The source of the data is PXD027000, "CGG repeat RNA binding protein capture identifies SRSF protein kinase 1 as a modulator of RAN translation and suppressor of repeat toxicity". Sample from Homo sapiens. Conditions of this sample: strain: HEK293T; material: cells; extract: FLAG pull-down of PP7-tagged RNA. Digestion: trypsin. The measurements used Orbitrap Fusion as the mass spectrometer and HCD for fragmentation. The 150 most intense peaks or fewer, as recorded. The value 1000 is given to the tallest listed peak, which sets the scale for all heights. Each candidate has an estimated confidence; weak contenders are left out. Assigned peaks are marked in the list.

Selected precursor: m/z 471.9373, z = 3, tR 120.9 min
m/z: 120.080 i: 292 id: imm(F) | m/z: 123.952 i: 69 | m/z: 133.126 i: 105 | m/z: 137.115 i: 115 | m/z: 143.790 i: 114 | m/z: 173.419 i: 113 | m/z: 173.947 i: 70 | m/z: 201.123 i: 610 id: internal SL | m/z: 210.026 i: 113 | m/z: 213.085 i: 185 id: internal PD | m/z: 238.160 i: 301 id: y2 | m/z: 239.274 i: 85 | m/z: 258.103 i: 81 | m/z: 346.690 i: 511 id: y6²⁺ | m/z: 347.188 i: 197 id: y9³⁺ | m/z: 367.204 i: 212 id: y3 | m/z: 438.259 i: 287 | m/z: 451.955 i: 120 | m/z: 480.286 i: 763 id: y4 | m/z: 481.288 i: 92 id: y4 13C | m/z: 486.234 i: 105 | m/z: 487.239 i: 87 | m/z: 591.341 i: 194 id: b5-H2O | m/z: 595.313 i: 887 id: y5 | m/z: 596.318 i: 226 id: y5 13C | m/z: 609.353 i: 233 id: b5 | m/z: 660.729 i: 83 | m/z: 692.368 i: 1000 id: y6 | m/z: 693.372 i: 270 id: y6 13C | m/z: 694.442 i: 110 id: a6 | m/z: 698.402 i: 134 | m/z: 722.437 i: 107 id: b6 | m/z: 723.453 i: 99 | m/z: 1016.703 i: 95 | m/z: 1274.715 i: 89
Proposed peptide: K(+4.03)IEFSLPDLEGR(+6.02), 0.99
Modified residues: a SILAC label on K1 and a heavy SILAC label on R12
Theoretical neutral mass: 1412.7909 Da
Precursor error: -0.6 ppm
Share of listed intensity explained: 76%
Bond coverage: 7 of 11
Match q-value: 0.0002
Taxon: Homo sapiens